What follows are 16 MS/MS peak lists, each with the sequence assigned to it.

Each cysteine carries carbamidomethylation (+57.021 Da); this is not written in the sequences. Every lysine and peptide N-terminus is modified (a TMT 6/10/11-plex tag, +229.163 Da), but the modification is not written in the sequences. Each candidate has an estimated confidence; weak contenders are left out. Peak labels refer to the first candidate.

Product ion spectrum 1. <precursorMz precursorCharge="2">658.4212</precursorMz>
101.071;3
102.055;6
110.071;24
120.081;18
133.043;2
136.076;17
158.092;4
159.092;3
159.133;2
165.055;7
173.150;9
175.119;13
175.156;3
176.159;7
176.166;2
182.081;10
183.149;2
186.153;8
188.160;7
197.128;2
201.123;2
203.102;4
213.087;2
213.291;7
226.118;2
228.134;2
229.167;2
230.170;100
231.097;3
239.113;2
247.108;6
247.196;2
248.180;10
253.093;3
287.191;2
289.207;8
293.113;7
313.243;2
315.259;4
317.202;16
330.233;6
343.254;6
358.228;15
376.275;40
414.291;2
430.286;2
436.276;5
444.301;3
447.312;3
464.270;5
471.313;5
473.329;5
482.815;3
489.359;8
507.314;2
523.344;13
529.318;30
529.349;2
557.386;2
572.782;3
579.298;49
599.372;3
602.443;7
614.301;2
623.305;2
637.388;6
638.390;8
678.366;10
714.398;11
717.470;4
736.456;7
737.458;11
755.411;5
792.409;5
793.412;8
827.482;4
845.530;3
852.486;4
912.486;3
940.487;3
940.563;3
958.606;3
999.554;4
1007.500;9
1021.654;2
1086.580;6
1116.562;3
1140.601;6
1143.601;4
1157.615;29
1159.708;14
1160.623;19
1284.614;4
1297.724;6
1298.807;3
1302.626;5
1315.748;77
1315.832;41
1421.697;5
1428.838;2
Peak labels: 101.07 [Q immonium], 230.17 [intact tag], 330.23 [a1], 358.23 [b1], 376.28 [y1], 471.31 [b2], 489.36 [y2], 599.37 [b3], 602.44 [y3], 714.40 [b4], 717.47 [y4], 827.48 [b5], 845.53 [y5], 940.56 [b6], 958.61 [y6], 1315.83 [p]
Proposed sequence: QLQDILK (prob. 0.90)
Molecular formula: C54[13C]8H108N12[15N]2O16
Calculated monoisotopic mass: 1314.8277 Da
Cleavages seen: 6 of 6
Protein's organism: Homo sapiens
Order taken from the database: none

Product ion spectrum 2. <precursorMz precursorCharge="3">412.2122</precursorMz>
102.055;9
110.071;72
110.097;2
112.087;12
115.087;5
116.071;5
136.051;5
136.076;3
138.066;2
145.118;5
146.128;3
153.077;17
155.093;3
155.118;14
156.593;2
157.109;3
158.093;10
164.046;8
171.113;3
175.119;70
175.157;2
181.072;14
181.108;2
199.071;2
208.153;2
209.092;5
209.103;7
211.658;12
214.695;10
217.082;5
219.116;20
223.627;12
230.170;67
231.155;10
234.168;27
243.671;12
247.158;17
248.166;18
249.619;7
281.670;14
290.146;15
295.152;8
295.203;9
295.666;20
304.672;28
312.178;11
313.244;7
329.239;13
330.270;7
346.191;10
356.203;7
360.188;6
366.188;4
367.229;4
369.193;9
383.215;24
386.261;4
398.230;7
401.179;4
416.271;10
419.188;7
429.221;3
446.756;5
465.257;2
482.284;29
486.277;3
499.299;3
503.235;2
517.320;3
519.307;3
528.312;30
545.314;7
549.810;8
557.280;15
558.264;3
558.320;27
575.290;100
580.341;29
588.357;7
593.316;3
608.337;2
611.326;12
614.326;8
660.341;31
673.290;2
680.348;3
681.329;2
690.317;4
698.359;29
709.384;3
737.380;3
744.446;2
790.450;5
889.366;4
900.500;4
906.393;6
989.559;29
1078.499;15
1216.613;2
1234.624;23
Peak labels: 102.06 [E immonium], 112.09 [R-NH3 immonium], 157.11 [y1-H2O], 158.09 [y1-NH3], 175.12 [y1], 223.63 [y3++], 230.17 [intact tag], 290.15 [y2], 329.24 [b1], 401.18 [y6-H2O++], 416.27 [b2], 429.22 [y3-NH3], 517.32 [a3], 545.31 [b3], 557.28 [y4-H2O], 558.26 [y4-NH3], 575.29 [y4], 660.34 [b4], 673.29 [y5-NH3], 690.32 [y5], 889.37 [y7-NH3], 906.39 [y7], 1234.62 [p]
Proposed sequence: VSEDERDR (prob. 0.99)
Molecular formula: C46[13C]4H84N15[15N]O20
Calculated monoisotopic mass: 1233.6152 Da
Cleavages seen: 7 of 7
Protein's organism: Homo sapiens
Order taken from the database: none

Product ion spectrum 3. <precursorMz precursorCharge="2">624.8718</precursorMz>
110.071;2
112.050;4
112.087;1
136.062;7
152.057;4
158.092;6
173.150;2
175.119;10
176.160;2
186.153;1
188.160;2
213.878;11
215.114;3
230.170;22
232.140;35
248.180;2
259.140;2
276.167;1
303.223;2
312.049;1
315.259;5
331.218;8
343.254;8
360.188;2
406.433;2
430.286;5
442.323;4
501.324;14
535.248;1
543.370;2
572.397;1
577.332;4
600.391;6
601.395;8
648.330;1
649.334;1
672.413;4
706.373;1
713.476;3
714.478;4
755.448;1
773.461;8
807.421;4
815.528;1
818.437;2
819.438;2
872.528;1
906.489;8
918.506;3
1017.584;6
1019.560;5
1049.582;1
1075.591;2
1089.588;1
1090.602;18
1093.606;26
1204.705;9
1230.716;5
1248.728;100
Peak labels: 112.09 [R-NH3 immonium], 158.09 [y1-NH3], 175.12 [y1], 230.17 [intact tag], 259.14 [y2-NH3], 276.17 [y2], 315.26 [a1], 343.25 [b1], 360.19 [y3-NH3], 442.32 [b2], 543.37 [b3], 577.33 [y5], 672.41 [b4], 706.37 [y6], 755.45 [b5-H2O], 773.46 [b5], 807.42 [y7], 872.53 [b6], 906.49 [y8], 1248.73 [p]
Proposed sequence: IVTETVTTR (prob. 0.99)
Molecular formula: C51[13C]4H98N13[15N]O18
Calculated monoisotopic mass: 1247.7288 Da
Cleavages seen: 8 of 8
Protein's organism: Homo sapiens
Order taken from the database: none

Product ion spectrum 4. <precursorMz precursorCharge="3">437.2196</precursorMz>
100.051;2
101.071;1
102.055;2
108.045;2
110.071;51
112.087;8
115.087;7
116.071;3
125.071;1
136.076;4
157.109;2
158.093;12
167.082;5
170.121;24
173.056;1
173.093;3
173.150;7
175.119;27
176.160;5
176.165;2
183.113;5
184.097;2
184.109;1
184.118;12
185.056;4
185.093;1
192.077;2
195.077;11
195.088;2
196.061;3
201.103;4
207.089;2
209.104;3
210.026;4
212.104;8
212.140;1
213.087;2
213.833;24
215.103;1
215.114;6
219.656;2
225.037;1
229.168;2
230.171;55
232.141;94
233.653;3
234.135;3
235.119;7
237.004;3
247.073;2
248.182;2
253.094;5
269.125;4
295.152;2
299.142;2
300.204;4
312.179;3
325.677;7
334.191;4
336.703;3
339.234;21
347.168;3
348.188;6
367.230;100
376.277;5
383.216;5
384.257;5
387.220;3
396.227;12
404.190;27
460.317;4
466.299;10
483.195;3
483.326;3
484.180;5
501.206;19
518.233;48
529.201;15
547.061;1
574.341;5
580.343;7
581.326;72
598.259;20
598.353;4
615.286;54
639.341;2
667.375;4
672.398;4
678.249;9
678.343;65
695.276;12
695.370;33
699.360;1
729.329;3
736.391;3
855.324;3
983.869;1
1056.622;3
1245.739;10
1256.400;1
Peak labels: 110.07 [H immonium], 112.09 [R-NH3 immonium], 157.11 [y1-H2O], 158.09 [y1-NH3], 173.06 [GD internal], 175.12 [y1], 184.11 [NP-CO internal], 184.12 [b1++], 212.10 [NP internal], 215.10 [VD internal], 215.11 [y2-NH3], 230.17 [intact tag], 232.14 [y2], 233.65 [b2++], 269.13 [PNG internal], 299.14 [y6-H2O++], 339.23 [a1], 347.17 [y3], 348.19 [b4++], 367.23 [b1], 404.19 [y4], 466.30 [b2], 501.21 [y5-NH3], 518.23 [y5], 581.33 [b3], 598.26 [y6-NH3], 615.29 [y6], 667.38 [a4], 678.34 [b4-NH3], 695.37 [b4], 729.33 [y7]
Proposed sequence: HVDNPNGDGR (prob. 0.99)
Molecular formula: C50[13C]4H85N18[15N]O19
Calculated monoisotopic mass: 1308.6374 Da
Cleavages seen: 9 of 9
Order taken from the database: none

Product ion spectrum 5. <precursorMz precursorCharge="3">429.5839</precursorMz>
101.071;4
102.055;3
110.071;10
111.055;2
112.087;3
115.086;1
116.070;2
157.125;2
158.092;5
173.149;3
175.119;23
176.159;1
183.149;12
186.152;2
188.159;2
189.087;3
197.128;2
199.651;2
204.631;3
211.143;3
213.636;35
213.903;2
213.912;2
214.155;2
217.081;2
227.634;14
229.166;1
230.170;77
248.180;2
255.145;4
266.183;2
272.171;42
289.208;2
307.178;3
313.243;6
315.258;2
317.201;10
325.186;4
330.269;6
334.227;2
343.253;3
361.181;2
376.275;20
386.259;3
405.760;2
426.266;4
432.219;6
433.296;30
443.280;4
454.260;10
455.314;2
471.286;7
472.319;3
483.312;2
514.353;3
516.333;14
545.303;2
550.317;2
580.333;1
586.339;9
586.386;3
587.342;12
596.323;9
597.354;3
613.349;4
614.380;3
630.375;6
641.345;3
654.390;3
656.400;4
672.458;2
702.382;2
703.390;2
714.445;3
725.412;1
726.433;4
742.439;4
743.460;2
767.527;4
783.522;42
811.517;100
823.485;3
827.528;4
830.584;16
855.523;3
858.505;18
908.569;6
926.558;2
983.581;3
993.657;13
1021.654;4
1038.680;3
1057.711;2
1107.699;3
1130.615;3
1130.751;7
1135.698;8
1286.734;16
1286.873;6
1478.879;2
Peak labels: 101.07 [Q immonium], 102.06 [E immonium], 112.09 [R-NH3 immonium], 158.09 [y1-NH3], 175.12 [y1], 230.17 [intact tag], 361.18 [y3], 432.22 [y4], 545.30 [y5], 586.39 [a3], 597.35 [b3-NH3], 614.38 [b3], 714.45 [a4], 725.41 [b4-NH3], 742.44 [b4], 827.53 [a5], 855.52 [b5], 926.56 [b6], 983.58 [b7], 1286.73 [p]
Proposed sequence: RVEQLAGER (prob. 0.90)
Molecular formula: C51[13C]4H96N17[15N]O17
Calculated monoisotopic mass: 1285.7305 Da
Cleavages seen: 6 of 8
Protein's organism: Homo sapiens
Order taken from the database: R1-E3

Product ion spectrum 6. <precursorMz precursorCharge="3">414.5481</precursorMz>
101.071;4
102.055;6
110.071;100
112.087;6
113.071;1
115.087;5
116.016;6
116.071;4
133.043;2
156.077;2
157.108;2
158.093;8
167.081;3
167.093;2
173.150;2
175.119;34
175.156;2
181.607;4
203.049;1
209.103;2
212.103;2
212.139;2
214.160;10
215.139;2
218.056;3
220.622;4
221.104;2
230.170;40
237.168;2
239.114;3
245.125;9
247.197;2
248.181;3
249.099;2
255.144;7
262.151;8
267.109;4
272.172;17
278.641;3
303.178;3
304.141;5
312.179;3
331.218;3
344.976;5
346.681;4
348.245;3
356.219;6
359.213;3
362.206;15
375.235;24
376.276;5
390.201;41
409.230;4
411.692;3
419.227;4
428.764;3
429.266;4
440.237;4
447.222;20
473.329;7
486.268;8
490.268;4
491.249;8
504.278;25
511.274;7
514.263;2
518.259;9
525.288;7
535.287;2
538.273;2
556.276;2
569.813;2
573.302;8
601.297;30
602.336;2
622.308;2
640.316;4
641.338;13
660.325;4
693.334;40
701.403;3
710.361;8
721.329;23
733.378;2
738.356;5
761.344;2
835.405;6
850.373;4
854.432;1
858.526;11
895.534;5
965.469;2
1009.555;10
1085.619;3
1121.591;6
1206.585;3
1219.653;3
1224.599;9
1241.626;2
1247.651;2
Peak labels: 102.06 [E immonium], 110.07 [H immonium], 112.09 [R-NH3 immonium], 133.04 [C(cam) immonium], 157.11 [y1-H2O], 158.09 [y1-NH3], 175.12 [y1], 212.10 [PN internal], 230.17 [intact tag], 239.11 [HE-CO internal], 245.13 [y2-NH3], 249.10 [HE-H2O internal], 262.15 [y2], 267.11 [HE internal], 362.21 [a1], 375.24 [y3], 390.20 [b1], 486.27 [y4-H2O], 504.28 [y4], 573.30 [a3], 601.30 [b3], 641.34 [y5], 710.36 [a4], 721.33 [b4-NH3], 738.36 [b4], 835.41 [y7-NH3], 850.37 [b5-NH3], 1241.63 [p]
Proposed sequence: CPNHELSR (prob. 0.99)
Molecular formula: C48[13C]4H85N16[15N]O16S
Calculated monoisotopic mass: 1240.6185 Da
Cleavages seen: 6 of 7
Protein's organism: Homo sapiens
Order taken from the database: P2-N3

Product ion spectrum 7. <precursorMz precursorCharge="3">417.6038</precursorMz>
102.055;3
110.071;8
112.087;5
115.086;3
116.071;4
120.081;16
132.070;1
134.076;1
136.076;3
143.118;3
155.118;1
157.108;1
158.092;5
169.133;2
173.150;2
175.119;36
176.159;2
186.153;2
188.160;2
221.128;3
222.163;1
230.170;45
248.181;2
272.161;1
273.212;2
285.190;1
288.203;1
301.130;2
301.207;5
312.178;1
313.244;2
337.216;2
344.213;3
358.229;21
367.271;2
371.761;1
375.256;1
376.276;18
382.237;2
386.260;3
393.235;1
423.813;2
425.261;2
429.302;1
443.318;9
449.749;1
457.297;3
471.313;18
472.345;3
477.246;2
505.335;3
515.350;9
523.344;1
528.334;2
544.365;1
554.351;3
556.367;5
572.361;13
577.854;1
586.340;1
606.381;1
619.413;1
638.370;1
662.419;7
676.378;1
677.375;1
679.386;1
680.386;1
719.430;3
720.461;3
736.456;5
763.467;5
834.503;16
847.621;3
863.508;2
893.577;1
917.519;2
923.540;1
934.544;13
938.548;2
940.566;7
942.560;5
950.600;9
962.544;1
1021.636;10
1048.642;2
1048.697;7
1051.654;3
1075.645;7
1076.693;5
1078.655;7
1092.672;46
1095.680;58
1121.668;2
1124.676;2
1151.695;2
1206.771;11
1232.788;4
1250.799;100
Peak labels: 112.09 [R-NH3 immonium], 120.08 [F immonium], 157.11 [y1-H2O], 158.09 [y1-NH3], 175.12 [y1], 230.17 [intact tag], 272.16 [GIT internal], 273.21 [a1], 301.21 [b1], 358.23 [b2], 382.24 [y4-NH3++], 443.32 [a3], 471.31 [b3], 515.35 [y2-NH3], 544.37 [a4], 554.35 [b4-H2O], 572.36 [b4], 606.38 [TFK internal], 662.42 [y3-NH3], 719.43 [b5], 763.47 [y4-NH3], 893.58 [y5], 950.60 [y6], 1048.70 [a6], 1076.69 [b6], 1250.80 [p]
Proposed sequence: AGITFKR (prob. 0.99)
Molecular formula: C52[13C]8H101N13[15N]2O13
Calculated monoisotopic mass: 1249.7912 Da
Cleavages seen: 6 of 6
Protein's organism: Homo sapiens
Order taken from the database: none

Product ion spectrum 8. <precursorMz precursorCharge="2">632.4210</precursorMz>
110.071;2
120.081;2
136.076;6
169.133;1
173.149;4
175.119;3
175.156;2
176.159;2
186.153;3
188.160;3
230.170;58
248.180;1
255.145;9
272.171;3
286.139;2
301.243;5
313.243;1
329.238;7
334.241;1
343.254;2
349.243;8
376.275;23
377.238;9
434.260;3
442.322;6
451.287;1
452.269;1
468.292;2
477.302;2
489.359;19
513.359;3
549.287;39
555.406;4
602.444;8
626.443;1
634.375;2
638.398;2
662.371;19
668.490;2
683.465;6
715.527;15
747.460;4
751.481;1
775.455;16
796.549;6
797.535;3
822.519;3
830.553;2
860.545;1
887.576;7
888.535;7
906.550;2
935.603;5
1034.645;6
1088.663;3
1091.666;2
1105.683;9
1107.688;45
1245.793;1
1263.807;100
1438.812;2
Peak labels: 175.12 [y1], 230.17 [intact tag], 255.15 [y2-NH3], 272.17 [y2], 301.24 [a1], 329.24 [b1], 442.32 [b2], 468.29 [y4], 513.36 [b3], 626.44 [b4], 638.40 [y6], 683.47 [b5], 751.48 [y7], 796.55 [b6], 822.52 [y8], 935.60 [y9]
Proposed sequence: VIALGLPVPR (prob. 0.90)
Molecular formula: C57[13C]4H107N14[15N]O13
Calculated monoisotopic mass: 1262.8277 Da
Cleavages seen: 8 of 9
Protein's organism: Homo sapiens
Order taken from the database: P7-V8

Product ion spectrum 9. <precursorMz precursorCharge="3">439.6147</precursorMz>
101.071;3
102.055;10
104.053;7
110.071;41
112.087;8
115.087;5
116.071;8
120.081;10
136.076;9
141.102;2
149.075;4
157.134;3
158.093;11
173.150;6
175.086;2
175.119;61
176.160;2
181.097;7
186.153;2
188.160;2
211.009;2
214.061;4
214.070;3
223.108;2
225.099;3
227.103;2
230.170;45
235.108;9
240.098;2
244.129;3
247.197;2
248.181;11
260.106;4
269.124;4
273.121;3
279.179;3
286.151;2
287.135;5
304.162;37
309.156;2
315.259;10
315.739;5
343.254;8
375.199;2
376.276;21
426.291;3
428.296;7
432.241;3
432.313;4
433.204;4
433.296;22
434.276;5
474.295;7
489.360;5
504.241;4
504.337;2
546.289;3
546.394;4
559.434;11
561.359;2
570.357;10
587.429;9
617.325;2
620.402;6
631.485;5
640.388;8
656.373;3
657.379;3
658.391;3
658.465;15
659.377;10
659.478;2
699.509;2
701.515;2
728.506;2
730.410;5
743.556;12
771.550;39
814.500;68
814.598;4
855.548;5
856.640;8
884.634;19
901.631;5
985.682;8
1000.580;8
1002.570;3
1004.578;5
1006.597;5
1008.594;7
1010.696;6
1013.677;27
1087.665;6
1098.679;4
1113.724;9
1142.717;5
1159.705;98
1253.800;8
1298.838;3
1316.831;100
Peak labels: 102.06 [E immonium], 112.09 [R-NH3 immonium], 158.09 [y1-NH3], 175.12 [y1], 230.17 [intact tag], 286.15 [y2-H2O], 287.14 [y2-NH3], 304.16 [y2], 433.20 [y3], 546.29 [y4], 559.43 [a1], 587.43 [b1], 658.47 [b2], 659.38 [y5], 730.41 [y6], 743.56 [a3], 771.55 [b3], 856.64 [a4], 884.63 [b4], 985.68 [a5], 1013.68 [b5], 1142.72 [b6], 1316.83 [p]
Proposed sequence: KALIEER (prob. 0.99)
Molecular formula: C53[13C]8H107N13[15N]2O16
Calculated monoisotopic mass: 1315.8229 Da
Cleavages seen: 6 of 6
Protein's organism: Homo sapiens
Order taken from the database: none

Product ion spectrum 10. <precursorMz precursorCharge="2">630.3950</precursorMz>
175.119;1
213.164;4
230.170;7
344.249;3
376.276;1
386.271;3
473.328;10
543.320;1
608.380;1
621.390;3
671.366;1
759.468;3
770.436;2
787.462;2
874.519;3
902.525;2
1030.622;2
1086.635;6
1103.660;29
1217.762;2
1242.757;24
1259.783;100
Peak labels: 230.17 [intact tag], 376.28 [y1], 386.27 [b1], 473.33 [y2], 621.39 [p-H2O++], 671.37 [b5-NH3], 759.47 [a6], 770.44 [b6-NH3], 787.46 [b6], 874.52 [y7], 1259.78 [p]
Proposed sequence: RGGSTVPK (prob. 0.85)
Molecular formula: C49[13C]8H100N14[15N]2O15
Calculated monoisotopic mass: 1258.7763 Da
Cleavages seen: 3 of 7
Protein's organism: Homo sapiens
Order taken from the database: G2-V6

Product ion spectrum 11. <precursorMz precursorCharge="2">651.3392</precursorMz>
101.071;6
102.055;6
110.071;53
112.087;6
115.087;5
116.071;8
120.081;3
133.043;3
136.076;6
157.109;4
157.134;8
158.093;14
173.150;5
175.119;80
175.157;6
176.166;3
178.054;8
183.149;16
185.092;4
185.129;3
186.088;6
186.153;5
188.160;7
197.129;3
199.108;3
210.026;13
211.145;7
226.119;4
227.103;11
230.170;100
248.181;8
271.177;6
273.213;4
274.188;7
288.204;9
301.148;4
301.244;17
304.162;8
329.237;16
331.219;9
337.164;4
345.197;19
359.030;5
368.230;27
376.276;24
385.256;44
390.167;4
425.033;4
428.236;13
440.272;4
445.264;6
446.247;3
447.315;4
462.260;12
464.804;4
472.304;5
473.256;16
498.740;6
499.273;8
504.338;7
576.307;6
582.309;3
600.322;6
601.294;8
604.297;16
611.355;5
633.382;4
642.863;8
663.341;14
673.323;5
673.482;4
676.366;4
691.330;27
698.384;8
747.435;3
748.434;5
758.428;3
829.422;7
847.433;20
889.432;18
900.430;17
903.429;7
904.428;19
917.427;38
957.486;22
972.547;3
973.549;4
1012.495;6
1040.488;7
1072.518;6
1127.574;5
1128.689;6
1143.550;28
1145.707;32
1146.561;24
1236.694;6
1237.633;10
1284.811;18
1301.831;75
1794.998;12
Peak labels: 101.07 [Q immonium], 102.06 [E immonium], 112.09 [R-NH3 immonium], 157.11 [y1-H2O], 158.09 [y1-NH3], 175.12 [y1], 230.17 [intact tag], 271.18 [y2-NH3], 288.20 [y2], 345.20 [b1], 368.23 [y3-NH3], 385.26 [y3], 445.26 [a2], 473.26 [b2], 576.31 [a3], 604.30 [b3], 611.36 [y5], 673.32 [b4-H2O], 691.33 [b4], 698.38 [y6], 829.42 [y7], 889.43 [a6], 917.43 [b6], 957.49 [y8]
Proposed sequence: DQMSPEPIR (prob. 0.99)
Molecular formula: C52[13C]4H93N14[15N]O18S
Calculated monoisotopic mass: 1300.6648 Da
Cleavages seen: 7 of 8
Protein's organism: Homo sapiens
Order taken from the database: P5-E6

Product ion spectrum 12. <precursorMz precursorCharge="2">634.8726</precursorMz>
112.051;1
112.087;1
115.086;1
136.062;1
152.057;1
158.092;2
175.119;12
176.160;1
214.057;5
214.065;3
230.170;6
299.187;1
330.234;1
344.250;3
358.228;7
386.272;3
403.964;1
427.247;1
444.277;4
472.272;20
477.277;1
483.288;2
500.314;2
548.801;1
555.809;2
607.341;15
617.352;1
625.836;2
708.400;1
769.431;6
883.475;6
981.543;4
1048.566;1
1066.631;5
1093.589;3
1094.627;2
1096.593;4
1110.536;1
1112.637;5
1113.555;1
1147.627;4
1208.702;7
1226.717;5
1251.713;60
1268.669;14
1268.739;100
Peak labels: 112.09 [R-NH3 immonium], 158.09 [y1-NH3], 175.12 [y1], 230.17 [intact tag], 386.27 [b1], 427.25 [b5++], 483.29 [b2-NH3], 500.31 [b2], 708.40 [b4-NH3], 769.43 [y7], 883.48 [y8], 981.54 [b7], 1066.63 [a8], 1094.63 [b8], 1268.74 [p]
Proposed sequence: RNPQQAGIR (prob. 0.90)
Molecular formula: C50[13C]4H94N19[15N]O15
Calculated monoisotopic mass: 1267.7312 Da
Cleavages seen: 5 of 8
Protein's organism: Homo sapiens
Order taken from the database: P3-Q5, A6-G7

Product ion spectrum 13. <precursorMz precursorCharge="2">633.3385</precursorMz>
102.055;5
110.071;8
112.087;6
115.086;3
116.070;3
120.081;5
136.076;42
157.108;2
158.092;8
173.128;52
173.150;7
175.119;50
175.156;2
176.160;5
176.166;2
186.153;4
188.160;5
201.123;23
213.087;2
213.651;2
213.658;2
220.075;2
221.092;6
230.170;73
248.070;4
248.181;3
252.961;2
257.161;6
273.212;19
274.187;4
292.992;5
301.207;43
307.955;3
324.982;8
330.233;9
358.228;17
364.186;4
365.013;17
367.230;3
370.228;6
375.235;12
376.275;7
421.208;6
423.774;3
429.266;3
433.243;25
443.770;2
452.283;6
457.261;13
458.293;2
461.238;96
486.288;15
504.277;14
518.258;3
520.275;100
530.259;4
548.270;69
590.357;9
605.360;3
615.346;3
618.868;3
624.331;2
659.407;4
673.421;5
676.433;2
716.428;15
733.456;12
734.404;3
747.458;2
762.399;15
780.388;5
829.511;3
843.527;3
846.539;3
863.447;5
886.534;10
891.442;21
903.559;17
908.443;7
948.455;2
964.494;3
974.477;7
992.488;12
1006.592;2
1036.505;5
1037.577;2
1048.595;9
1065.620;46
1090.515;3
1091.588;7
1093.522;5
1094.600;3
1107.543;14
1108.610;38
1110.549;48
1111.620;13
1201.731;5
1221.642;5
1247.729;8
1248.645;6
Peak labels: 102.06 [E immonium], 112.09 [R-NH3 immonium], 120.08 [F immonium], 157.11 [y1-H2O], 158.09 [y1-NH3], 175.12 [y1], 230.17 [intact tag], 257.16 [y2-NH3], 274.19 [y2], 330.23 [a1], 358.23 [b1], 375.24 [y3], 458.29 [a2], 486.29 [b2], 504.28 [y4], 605.36 [a3], 615.35 [b3-H2O], 624.33 [p-H2O++], 734.40 [a4], 762.40 [b4], 780.39 [y6], 863.45 [a5], 891.44 [b5], 908.44 [y7], 964.49 [a6], 974.48 [b6-H2O], 992.49 [b6]
Proposed sequence: QQFEETVR (prob. 0.99)
Molecular formula: C52[13C]4H89N14[15N]O18
Calculated monoisotopic mass: 1264.6615 Da
Cleavages seen: 6 of 7
Protein's organism: Homo sapiens
Order taken from the database: F3-E4

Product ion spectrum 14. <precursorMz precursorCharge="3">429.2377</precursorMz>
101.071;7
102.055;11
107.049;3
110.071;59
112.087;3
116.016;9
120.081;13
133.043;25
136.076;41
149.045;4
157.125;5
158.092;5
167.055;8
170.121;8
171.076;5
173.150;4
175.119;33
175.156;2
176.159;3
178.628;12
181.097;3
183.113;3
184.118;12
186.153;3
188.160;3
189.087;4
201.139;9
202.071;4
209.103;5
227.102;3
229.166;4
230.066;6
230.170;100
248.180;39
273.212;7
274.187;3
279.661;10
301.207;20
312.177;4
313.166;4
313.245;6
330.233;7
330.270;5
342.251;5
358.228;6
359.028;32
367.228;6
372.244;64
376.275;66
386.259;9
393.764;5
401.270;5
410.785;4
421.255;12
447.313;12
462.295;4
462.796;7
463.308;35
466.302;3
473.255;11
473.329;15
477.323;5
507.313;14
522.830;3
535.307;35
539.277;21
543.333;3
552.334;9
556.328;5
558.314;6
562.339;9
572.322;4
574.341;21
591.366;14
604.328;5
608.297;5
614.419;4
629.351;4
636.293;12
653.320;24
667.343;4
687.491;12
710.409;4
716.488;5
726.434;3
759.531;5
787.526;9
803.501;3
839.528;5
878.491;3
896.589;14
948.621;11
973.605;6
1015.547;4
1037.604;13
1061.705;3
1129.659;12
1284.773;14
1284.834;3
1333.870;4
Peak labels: 101.07 [Q immonium], 133.04 [C(cam) immonium], 136.08 [Y immonium], 230.17 [intact tag], 273.21 [a1], 301.21 [b1], 372.24 [b2], 376.28 [y1], 463.31 [y2], 507.31 [a3], 535.31 [b3], 574.34 [y3-NH3], 591.37 [y3]
Proposed sequence: AAYCQSK (prob. 0.98)
Molecular formula: C50[13C]8H94N12[15N]2O16S
Calculated monoisotopic mass: 1284.6902 Da
Cleavages seen: 6 of 6
Protein's organism: Homo sapiens
Order taken from the database: none

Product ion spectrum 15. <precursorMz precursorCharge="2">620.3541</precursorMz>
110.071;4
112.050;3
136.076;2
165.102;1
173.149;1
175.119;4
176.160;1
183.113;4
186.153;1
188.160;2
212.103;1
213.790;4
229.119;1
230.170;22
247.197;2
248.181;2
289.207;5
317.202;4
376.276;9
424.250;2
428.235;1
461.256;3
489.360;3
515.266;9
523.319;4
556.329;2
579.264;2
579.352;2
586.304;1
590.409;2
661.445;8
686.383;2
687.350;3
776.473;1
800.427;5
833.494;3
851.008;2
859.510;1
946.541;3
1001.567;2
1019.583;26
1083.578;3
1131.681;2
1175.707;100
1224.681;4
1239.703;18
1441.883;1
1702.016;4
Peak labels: 230.17 [intact tag], 289.21 [a1], 317.20 [b1], 376.28 [y1], 489.36 [y2], 515.27 [b3-CH4SO], 579.26 [b3], 586.30 [b4-CH4SO], 590.41 [y3], 661.45 [y4], 687.35 [b5-CH4SO], 776.47 [y5], 859.51 [y6-CH4SO], 1239.70 [p]
Proposed sequence: SM[+15.9949]DATLK (prob. 0.90)
Molecular formula: C47[13C]8H96N10[15N]2O17S
Calculated monoisotopic mass: 1238.6946 Da
Cleavages seen: 6 of 6
Protein's organism: Homo sapiens
Order taken from the database: none

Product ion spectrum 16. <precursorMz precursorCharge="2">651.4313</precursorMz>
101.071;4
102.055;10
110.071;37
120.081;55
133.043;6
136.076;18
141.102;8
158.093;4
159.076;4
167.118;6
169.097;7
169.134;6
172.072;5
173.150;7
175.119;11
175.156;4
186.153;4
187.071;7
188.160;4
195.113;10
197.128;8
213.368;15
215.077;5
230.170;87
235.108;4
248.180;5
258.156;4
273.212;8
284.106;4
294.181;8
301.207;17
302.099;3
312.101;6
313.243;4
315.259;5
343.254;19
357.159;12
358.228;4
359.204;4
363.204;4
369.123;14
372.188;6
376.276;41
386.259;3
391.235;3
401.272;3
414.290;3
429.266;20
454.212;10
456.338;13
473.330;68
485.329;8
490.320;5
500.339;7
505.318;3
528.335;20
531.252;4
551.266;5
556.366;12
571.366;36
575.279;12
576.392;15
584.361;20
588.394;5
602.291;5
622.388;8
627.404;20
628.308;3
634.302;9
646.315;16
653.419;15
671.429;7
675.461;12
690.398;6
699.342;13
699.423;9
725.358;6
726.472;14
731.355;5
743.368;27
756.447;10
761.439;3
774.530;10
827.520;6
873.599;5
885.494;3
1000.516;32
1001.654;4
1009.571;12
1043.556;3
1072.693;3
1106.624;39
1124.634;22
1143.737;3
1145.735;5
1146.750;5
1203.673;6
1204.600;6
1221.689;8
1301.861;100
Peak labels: 101.07 [Q immonium], 230.17 [intact tag], 273.21 [a1], 301.21 [b1], 376.28 [y1], 401.27 [a2], 429.27 [b2], 500.34 [a3], 528.34 [b3], 576.39 [y3], 627.40 [b4], 675.46 [y4], 726.47 [b5], 774.53 [y5], 827.52 [b6], 873.60 [y6], 1001.65 [y7], 1301.86 [p]
Proposed sequence: AQVVVTVK (prob. 0.99)
Molecular formula: C54[13C]8H110N12[15N]2O15
Calculated monoisotopic mass: 1300.8484 Da
Cleavages seen: 7 of 7
Protein's organism: Homo sapiens
Order taken from the database: none

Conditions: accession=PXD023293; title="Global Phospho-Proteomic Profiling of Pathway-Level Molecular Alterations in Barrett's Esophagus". In terms of species, the sample is from Homo sapiens. Digestion protease: trypsin. Data acquired on Q Exactive HF-X. Charge deconvolution was applied to those fragments whose charge was readable.